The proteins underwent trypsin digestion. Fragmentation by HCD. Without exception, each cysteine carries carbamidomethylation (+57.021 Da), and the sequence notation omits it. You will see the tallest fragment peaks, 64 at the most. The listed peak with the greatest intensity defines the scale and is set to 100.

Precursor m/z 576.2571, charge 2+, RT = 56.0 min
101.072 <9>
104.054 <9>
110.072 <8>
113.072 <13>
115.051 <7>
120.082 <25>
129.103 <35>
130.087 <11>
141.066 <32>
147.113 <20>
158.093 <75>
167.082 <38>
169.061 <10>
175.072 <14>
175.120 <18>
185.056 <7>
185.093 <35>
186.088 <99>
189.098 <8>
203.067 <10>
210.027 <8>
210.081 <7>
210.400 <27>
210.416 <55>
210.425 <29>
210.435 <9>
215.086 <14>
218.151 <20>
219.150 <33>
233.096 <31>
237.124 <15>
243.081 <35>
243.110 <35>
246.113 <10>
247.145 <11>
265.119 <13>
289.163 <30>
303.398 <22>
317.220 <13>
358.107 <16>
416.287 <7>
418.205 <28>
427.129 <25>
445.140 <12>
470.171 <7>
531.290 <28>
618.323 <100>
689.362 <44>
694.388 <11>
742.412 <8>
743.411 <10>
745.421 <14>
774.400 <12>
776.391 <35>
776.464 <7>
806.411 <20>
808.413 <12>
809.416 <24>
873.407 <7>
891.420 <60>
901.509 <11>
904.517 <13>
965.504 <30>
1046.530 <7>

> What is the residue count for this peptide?
10 residues.

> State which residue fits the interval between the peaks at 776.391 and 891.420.
The separation is 115.029, consistent with aspartate (D) at residue mass 115.027.

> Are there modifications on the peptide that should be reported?
No, none.

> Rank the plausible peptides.
- EMDSASIENR: 99%

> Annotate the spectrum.
618.32	y5+
158.09	y1-NH3+
891.42	y8+
689.36	y6+
776.39	y7+
243.08	b2-H2O+
233.10	a2+
289.16	y2+
531.29	y4+
418.21	y3+
175.12	y1+
358.11	b3-H2O+
445.14	b4-H2O+
104.05	imm M
873.41	y8-H2O+